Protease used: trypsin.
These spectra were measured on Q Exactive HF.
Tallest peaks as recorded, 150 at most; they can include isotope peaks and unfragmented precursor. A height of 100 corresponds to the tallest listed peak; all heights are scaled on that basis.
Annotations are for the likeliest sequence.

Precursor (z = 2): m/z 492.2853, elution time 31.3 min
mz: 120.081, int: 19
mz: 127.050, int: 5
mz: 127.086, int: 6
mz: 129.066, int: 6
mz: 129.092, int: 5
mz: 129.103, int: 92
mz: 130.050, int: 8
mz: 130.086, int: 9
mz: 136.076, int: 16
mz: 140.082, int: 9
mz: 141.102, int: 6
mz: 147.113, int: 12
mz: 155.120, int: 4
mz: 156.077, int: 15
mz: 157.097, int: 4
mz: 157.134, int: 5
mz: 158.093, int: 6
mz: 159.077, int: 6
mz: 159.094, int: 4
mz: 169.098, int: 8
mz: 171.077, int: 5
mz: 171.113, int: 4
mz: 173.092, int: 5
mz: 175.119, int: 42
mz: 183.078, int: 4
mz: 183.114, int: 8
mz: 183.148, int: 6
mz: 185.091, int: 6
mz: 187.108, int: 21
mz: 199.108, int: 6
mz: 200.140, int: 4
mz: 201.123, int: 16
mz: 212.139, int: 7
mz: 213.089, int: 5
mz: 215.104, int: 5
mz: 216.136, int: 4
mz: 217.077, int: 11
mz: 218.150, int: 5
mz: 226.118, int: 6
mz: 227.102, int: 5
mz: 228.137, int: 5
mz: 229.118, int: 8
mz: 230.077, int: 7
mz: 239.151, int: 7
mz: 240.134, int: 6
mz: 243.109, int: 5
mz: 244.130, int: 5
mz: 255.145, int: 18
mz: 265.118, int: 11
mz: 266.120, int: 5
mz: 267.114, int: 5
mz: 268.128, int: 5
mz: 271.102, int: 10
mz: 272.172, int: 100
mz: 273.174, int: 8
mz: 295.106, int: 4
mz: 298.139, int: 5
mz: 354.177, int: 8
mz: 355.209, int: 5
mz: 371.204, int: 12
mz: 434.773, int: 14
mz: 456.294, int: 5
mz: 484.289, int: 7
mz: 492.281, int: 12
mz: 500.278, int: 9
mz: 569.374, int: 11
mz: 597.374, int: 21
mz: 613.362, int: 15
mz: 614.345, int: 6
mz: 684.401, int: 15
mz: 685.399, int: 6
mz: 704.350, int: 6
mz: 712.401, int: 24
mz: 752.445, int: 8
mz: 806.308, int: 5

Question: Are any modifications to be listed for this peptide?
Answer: Negative.

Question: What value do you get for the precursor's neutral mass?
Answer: Take the m/z, subtract 1.00728, multiply what remains by 2, and you get 982.556 Da.

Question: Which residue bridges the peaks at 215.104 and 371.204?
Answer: Peak-to-peak difference 156.100; matches arginine (R), residue mass 156.101.

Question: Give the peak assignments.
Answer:
y1-NH3 158.093
y1 175.119
a2 187.108
b2 215.104
y2-NH3 255.145
y2 272.172
y2 iso1 273.174
b3-NH3 354.177
b3 371.204
y7²⁺ 434.773
a4 456.294
b4 484.289
y5 613.362
a6 684.401
a6 iso1 685.399
b6 712.401
y6-NH3 752.445

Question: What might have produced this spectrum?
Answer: DVRIVEPR
Confidence in the match: 99%